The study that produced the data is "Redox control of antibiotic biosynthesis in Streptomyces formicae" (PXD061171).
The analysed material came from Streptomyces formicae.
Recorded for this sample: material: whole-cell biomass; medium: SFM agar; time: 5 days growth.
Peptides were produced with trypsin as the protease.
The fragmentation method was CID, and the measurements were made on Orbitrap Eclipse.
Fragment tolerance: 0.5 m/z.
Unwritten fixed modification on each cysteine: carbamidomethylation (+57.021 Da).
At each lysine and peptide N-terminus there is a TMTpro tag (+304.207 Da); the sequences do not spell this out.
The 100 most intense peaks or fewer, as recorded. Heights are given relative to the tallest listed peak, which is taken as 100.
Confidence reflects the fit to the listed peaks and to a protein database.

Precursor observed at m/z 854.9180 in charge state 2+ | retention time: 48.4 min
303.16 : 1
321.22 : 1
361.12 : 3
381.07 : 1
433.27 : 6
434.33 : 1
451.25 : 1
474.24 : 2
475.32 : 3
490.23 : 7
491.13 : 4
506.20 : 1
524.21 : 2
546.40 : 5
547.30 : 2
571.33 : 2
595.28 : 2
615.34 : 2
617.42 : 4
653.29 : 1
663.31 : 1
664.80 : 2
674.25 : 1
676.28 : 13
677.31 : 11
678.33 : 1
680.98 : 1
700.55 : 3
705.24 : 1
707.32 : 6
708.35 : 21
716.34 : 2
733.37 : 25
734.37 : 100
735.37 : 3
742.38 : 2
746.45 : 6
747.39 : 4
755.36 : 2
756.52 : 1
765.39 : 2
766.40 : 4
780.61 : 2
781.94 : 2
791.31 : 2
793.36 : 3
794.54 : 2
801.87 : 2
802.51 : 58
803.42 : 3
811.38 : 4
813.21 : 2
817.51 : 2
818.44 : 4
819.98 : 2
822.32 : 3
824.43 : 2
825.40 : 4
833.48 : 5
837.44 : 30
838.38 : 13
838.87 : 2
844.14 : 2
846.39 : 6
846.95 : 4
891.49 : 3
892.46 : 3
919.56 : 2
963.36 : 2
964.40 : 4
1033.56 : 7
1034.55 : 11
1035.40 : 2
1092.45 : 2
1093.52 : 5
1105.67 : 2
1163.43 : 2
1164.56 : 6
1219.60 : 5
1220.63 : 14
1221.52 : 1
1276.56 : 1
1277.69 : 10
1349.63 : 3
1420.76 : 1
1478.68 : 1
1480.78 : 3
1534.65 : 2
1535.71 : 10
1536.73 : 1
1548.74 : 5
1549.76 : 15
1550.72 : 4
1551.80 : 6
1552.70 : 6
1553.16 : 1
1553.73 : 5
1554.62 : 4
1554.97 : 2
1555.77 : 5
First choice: QLAEATDADEADR
P(correct): 0.90
Modified residues: only the fixed ones
Monoisotopic mass: 1707.8236 Da
Intensity explained: 12%
Bonds covered: 9 of 12
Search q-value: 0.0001
Protein: UL36 very large tegument protein (KY5_6700, A0A291QJH9)
Location: 109-121
Species: Streptomyces formicae
Measured neutral mass: 1707.821 Da
Stretches of unproven order: T6-D7, A8-D9, A11-D12
Fragment matches:
361.12,y(3)
433.27,b(1)
434.33,b(1) isotope
490.23,y(4)
546.40,b(2)
547.30,b(2) isotope
617.42,b(3)
676.28,y(6)
746.45,b(4)
817.51,b(5)
892.46,y(8)
963.36,y(9)
1033.56,b(7)
1163.43,y(11)
1219.60,b(9)
1534.65,b(12)